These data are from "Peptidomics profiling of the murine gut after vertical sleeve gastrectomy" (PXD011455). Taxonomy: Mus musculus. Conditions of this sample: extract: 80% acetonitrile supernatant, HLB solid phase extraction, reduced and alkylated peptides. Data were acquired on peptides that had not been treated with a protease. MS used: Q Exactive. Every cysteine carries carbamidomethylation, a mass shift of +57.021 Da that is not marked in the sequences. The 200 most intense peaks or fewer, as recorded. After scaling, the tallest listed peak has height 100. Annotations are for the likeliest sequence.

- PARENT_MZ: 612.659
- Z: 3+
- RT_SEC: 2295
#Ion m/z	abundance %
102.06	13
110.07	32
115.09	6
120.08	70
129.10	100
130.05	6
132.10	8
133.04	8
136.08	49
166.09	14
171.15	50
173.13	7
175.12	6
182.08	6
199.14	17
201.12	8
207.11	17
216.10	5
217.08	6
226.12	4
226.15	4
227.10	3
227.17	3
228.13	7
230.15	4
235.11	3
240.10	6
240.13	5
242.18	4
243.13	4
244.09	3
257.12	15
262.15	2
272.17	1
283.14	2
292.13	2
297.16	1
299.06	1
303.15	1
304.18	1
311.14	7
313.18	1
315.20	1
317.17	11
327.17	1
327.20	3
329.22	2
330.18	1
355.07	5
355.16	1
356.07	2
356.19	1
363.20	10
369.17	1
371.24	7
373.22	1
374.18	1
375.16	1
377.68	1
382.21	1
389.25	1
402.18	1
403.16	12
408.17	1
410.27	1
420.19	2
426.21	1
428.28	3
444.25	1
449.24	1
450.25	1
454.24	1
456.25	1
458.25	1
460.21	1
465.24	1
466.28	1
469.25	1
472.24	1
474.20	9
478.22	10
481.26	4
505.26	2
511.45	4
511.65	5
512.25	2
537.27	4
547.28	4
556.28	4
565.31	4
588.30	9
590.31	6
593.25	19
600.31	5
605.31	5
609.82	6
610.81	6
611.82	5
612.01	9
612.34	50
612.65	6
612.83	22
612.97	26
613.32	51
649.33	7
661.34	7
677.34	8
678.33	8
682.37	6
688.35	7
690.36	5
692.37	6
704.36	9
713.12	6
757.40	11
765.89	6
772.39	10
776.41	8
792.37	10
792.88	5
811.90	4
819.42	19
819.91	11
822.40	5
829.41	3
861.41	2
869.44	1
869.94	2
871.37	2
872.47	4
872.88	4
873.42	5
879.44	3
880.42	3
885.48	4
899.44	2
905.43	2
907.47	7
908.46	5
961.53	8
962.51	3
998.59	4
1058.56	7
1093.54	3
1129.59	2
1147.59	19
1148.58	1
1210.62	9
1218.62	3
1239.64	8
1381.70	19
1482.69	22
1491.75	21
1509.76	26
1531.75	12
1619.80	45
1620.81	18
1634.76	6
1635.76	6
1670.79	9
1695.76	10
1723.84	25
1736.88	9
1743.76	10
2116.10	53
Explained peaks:
mz,ion
102.06,imm(E)
136.08,imm(Y)
171.15,a2+
199.14,b2+
327.20,b3+
330.18,y7-H2O++
420.19,int. QQY
444.25,y9-NH3++
481.26,y10++
565.31,y11-H2O++
600.31,b5-H2O+
609.82,y12++
677.34,y7+
682.37,y13-H2O++
776.41,y8+
819.42,y15++
961.53,y10+
1129.59,y11-H2O+
1147.59,y11+
1148.58,y11+ isotope
1218.62,y12+
1381.70,y13+
1491.75,y14-H2O+
1509.76,y14+
1619.80,y15-H2O+
1620.81,y15-H2O+ isotope
1736.88,y16+
What it could be:
* VVQQYAWGKVGSKSEVA - secure
Formula: C83H130N22O25
Calculated mass: 1834.9577 Da
Cleavages seen: 9 of 16
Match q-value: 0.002
Taxon: Mus musculus
Precursor neutral mass: 1834.955 Da